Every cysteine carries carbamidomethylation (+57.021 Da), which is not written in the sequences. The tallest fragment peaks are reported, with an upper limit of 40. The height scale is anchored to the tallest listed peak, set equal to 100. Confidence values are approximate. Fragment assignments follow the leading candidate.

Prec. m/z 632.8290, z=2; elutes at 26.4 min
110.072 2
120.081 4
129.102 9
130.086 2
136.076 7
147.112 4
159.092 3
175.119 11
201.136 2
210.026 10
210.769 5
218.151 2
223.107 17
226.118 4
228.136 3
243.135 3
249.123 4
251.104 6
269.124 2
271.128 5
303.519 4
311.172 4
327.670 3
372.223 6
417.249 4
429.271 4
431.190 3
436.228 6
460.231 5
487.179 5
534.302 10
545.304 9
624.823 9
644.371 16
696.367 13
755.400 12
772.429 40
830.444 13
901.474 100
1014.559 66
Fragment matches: 175.119 = y1 +R | 417.249 = y3 +LE | 545.304 = y4 +Q | 644.371 = y5 +V | 772.429 = y6 +Q | 901.474 = y7 +E | 1014.559 = y8 +I | 251.104 = b2 +SY | 755.400 = y6-NH3 | 223.107 = a2 | 228.136 = int(QV) | 243.135 = int(IE) | 136.076 = Imm-Y
Putative IDs:
* SYIEQVQLER: 0.99
Mods: none; Calculated monoisotopic mass: 1263.6459 Da; Matched intensity: 67%; Bond coverage: 7 of 9; Protein's organism: Chlamydomonas reinhardtii; Observed mass: 1263.643 Da

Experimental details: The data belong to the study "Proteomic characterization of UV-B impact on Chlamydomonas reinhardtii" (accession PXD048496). The specimen is from Chlamydomonas reinhardtii. Sample details: material: cells, membrane-enriched pellet; treatment: UV-B; time: 16 h; medium: High Salt Medium. The proteins underwent trypsin digestion. Measured on Q Exactive HF.